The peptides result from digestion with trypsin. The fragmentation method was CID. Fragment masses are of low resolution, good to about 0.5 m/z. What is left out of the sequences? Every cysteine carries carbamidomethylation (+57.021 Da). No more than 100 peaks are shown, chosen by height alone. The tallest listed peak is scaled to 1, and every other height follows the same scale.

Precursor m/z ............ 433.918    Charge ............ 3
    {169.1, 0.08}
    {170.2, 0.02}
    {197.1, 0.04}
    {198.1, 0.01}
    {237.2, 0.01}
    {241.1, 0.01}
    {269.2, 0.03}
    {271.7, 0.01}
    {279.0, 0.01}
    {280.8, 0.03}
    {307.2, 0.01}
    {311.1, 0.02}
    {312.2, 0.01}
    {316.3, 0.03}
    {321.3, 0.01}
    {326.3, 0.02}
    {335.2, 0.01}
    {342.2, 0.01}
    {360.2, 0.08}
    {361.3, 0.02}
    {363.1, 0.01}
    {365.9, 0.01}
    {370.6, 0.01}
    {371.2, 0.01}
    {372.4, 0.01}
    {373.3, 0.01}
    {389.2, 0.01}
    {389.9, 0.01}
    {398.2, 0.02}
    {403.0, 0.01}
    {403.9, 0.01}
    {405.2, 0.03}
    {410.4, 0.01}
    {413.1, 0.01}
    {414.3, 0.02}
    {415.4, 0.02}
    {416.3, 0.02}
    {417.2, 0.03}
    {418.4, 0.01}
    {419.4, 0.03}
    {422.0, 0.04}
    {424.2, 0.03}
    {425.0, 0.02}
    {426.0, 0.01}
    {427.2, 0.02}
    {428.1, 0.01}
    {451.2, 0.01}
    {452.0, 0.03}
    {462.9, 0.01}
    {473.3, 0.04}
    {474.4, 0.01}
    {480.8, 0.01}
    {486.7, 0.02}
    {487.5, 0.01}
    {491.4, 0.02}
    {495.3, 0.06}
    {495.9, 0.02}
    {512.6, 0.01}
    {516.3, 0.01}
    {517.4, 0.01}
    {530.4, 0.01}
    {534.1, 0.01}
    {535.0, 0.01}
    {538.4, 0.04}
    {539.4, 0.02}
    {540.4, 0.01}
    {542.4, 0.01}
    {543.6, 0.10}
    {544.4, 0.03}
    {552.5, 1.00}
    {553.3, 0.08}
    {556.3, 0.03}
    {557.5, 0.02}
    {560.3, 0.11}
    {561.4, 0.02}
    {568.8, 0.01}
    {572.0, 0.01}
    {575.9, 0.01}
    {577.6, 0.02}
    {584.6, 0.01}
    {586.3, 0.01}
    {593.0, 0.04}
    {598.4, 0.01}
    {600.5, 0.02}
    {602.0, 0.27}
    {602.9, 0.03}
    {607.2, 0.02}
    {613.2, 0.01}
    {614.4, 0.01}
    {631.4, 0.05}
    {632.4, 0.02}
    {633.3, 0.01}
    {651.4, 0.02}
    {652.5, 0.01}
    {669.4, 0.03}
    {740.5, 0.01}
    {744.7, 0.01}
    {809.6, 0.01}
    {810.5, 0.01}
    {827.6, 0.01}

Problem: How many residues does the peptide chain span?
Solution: Peptide length = 13 residues.

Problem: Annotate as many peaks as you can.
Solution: 169.1 a2; 197.1 b2; 316.3 y6++; 360.2 y3; 361.3 y3 isotope; 473.3 y4; 474.4 y4 isotope; 495.3 y10++; 543.6 y11-H2O++ or y11-NH3++; 552.5 y11++; 556.3 b6; 560.3 y5; 561.4 y5 isotope; 602.0 y12++; 631.4 y6; 632.4 y6 isotope; 669.4 b7

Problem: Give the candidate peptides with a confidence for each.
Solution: PVNSGTLASLGRK [99%]

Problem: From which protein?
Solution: NADH dehydrogenase-like protein YjlD (yjlD, P80861), residues 339 to 351.

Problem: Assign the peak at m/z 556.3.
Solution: Identity of m/z 556.3: b6 - the first 6 residues (PVNSGT), charge 1+.